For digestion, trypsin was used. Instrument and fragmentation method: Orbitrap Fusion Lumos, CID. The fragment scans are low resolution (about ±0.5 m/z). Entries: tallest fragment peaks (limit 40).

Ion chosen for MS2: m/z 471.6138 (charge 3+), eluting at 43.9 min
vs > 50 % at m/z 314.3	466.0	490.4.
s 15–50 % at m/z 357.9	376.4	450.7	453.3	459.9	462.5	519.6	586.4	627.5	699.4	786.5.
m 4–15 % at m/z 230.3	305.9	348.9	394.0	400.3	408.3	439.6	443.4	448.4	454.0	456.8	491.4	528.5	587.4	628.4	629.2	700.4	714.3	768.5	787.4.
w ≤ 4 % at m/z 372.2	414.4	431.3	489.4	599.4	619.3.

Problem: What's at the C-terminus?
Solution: Lysine [K].

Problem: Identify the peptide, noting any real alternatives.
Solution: [TMT6plex]-EINLSHNK[TMT6plex], 99%

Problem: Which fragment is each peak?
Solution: 314.3 (y3^2) | 348.9 (y4-18^2) | 357.9 (y4^2) | 376.4 (y1) | 394.0 (b5^2) | 414.4 (y5^2) | 453.3 (b6-18^2) | 462.5 (b6^2 or y6-18^2) | 466.0 (precursor-18^3) | 490.4 (y2) | 491.4 (y2 isotope) | 519.6 (b7^2) | 586.4 (b3) | 587.4 (b3 isotope) | 627.5 (y3) | 628.4 (y3 isotope) | 699.4 (b4) | 700.4 (b4 isotope) | 714.3 (y4) | 768.5 (b5-18) | 786.5 (b5) | 787.4 (b5 isotope)

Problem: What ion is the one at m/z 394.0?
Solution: The peak at m/z 394.0 comes from b5^2, that is, the first 5 residues (EINLS), charge 2+.

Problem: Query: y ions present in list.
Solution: y1, y2, y3, y4 and y5.